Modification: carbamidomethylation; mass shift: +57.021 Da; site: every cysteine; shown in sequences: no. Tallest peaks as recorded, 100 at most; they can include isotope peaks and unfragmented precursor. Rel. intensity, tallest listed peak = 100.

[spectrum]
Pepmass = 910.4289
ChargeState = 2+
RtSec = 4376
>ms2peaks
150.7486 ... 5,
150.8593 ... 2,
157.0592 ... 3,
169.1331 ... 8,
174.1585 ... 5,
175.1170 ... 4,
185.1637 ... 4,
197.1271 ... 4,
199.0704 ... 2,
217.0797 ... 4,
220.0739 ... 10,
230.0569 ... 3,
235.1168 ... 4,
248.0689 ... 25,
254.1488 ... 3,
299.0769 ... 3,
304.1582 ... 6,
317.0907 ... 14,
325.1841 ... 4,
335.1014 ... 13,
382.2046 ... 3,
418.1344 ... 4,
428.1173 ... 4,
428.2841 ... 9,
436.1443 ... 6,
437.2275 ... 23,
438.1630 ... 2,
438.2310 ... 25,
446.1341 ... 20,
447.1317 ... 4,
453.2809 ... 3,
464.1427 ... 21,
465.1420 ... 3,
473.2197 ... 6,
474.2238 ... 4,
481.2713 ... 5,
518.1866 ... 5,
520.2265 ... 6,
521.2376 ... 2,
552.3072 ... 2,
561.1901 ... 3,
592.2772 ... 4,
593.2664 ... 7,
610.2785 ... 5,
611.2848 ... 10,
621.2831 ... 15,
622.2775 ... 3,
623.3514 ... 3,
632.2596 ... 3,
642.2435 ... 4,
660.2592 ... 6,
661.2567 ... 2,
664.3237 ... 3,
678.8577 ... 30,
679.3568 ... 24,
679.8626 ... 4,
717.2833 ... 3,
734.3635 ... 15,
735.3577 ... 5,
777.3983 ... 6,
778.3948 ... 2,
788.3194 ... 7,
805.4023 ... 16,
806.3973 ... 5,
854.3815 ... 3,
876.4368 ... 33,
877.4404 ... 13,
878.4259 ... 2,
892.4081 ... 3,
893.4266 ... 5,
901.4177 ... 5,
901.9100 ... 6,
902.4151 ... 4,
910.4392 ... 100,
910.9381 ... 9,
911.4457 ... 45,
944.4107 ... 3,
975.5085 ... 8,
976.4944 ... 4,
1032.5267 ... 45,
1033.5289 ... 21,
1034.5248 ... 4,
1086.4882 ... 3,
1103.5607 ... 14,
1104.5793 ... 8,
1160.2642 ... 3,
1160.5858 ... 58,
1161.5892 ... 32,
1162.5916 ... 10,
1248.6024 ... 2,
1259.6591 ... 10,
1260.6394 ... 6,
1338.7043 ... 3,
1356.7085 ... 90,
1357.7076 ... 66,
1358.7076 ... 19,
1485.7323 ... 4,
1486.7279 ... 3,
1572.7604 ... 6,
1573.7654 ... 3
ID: CSSEPVGAGVAALTSEER (prob. 99%)
Modified residues: only the fixed ones
Elemental formula: C73H122N22O30S
Share of listed intensity explained: 68%
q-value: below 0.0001
Precursor neutral mass: 1818.843 Da
Order taken from the database: C1-S2, S15-E16
Labelled peaks: 169.13 = PV-CO internal | 175.12 = y1 | 197.13 = PV internal | 199.07 = SE-H2O internal | 217.08 = SE internal | 220.07 = a2 | 230.06 = b2-H2O | 248.07 = b2 | 254.15 = PVG internal | 304.16 = y2 | 317.09 = b3-H2O | 325.18 = PVGA internal | 335.10 = b3 | 382.20 = PVGAG internal | 436.14 = a4 | 446.13 = b4-H2O | 464.14 = b4 | 465.14 = b4 iso1 | 481.27 = PVGAGV internal | 520.23 = y4 | 561.19 = b5 | 621.28 = y5 | 642.24 = b6-H2O | 660.26 = b6 | 661.26 = b6 iso1 | 678.86 = y14++ | 679.36 = y14++ iso1 | 679.86 = y14++ iso2 | 717.28 = b7 | 734.36 = y6 | 788.32 = b8 | 805.40 = y7 | 876.44 = y8 | 877.44 = y8 iso1 | 901.42 = prec-H2O++ | 901.91 = prec-NH3++ | 902.42 = prec-NH3++ iso1 | 944.41 = b10 | 975.51 = y9 | 1032.53 = y10 | 1033.53 = y10 iso1 | 1034.52 = y10 iso2 | 1086.49 = b12 | 1103.56 = y11 | 1160.59 = y12 | 1161.59 = y12 iso1 | 1162.59 = y12 iso2 | 1259.66 = y13 | 1338.70 = y14-H2O | 1356.71 = y14 | 1357.71 = y14 iso1 | 1358.71 = y14 iso2 | 1485.73 = y15 | 1486.73 = y15 iso1 | 1572.76 = y16 | 1573.77 = y16 iso1

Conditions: The sample is from Cricetulus griseus. Sample details: strain: CHO-K1 (monoclonal antibody producing); material: cells; medium: SFM-II; treatment: temperature shift to 31 °C. Proteolytic enzyme: trypsin. Acquisition: HCD on Orbitrap Eclipse.